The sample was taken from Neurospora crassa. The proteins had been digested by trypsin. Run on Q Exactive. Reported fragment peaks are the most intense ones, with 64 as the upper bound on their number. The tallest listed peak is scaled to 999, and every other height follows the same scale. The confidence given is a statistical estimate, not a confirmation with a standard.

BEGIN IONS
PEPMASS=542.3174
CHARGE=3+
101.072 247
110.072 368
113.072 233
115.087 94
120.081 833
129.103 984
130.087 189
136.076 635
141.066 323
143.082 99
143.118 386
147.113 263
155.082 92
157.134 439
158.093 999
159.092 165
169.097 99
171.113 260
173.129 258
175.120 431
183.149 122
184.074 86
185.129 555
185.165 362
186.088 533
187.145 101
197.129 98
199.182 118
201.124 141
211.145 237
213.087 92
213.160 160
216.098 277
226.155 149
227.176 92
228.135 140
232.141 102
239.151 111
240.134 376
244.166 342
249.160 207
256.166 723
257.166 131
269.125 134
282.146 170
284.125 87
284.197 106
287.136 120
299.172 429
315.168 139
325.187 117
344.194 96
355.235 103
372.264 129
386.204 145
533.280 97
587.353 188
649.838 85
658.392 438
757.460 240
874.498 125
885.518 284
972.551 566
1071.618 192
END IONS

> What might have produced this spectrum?
NALAALVSGAVASQKPK
Confidence: 0.99

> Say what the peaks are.
m/z 158.09: a2
m/z 129.10: y1-H2O
m/z 256.17: ALA internal
m/z 972.55: y10
m/z 186.09: b2
m/z 658.39: y6
m/z 299.17: b3
m/z 244.17: y2
m/z 885.52: y9
m/z 216.10: SGA internal
m/z 147.11: y1
m/z 101.07: immonium Q
m/z 757.46: y7
m/z 1071.62: y11
m/z 130.09: y1-NH3
m/z 587.35: y5
m/z 282.15: b3-NH3
m/z 226.16: y2-H2O
m/z 386.20: VASQ internal
m/z 228.14: GAV internal
m/z 315.17: VSGA internal
m/z 269.13: ASQ-H2O internal
m/z 372.26: y3
m/z 287.14: ASQ internal
m/z 284.20: ALV internal
m/z 355.24: y3-NH3
m/z 344.19: SQK internal

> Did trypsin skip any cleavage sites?
Missed sites: 0.